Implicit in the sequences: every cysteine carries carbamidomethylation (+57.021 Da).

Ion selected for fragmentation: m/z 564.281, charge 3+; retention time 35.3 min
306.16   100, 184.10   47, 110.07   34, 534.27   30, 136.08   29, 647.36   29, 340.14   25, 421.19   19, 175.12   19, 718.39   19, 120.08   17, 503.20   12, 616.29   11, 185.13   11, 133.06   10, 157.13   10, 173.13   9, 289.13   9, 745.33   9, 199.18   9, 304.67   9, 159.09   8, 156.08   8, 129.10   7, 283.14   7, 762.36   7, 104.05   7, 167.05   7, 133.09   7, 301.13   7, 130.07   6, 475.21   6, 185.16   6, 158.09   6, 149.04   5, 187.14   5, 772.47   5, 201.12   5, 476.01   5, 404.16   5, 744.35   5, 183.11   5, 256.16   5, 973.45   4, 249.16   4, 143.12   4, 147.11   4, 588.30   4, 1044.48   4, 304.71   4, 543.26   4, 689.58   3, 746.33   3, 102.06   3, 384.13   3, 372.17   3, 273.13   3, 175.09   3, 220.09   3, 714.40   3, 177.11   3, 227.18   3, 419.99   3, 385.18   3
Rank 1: MAHYLEK(succ)ALLDMR
Confidence: 0.99
Molecular formula: C74H119N19O22S2 | Bond coverage: 10 of 12 | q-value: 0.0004 | Precursor neutral mass: 1689.821 Da | Stretches of unproven order: M1-H3
Fragment assignments:
m/z 102.06: imm. E
m/z 104.05: imm. M
m/z 110.07: imm. H
m/z 136.08: imm. Y
m/z 157.13: AL-CO internal
m/z 158.09: y1-NH3
m/z 175.09: a2
m/z 175.12: y1
m/z 185.13: AL internal
m/z 199.18: LL-CO internal
m/z 227.18: LL internal
m/z 273.13: HY-CO internal
m/z 289.13: y2-NH3
m/z 301.13: HY internal
m/z 306.16: y2
m/z 340.14: b3
m/z 372.17: AHY internal
m/z 404.16: y3-NH3
m/z 421.19: y3
m/z 475.21: a4
m/z 503.20: b4
m/z 534.27: y4
m/z 543.26: HYLE internal
m/z 588.30: a5
m/z 616.29: b5
m/z 647.36: y5
m/z 718.39: y6
m/z 745.33: b6
m/z 973.45: b7
m/z 1044.48: b8

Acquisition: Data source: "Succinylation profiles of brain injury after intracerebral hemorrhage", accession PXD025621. The origin of the sample is Mus musculus. Recorded for this sample: strain: C57BL/6; material: brain tissue; treatment: sham (saline injection); time: 3 days after surgery; extract: succinyllysine-enriched peptides. Enzymatic digestion was performed using trypsin. The instrument in this experiment was Q Exactive HF; ions were fragmented by HCD.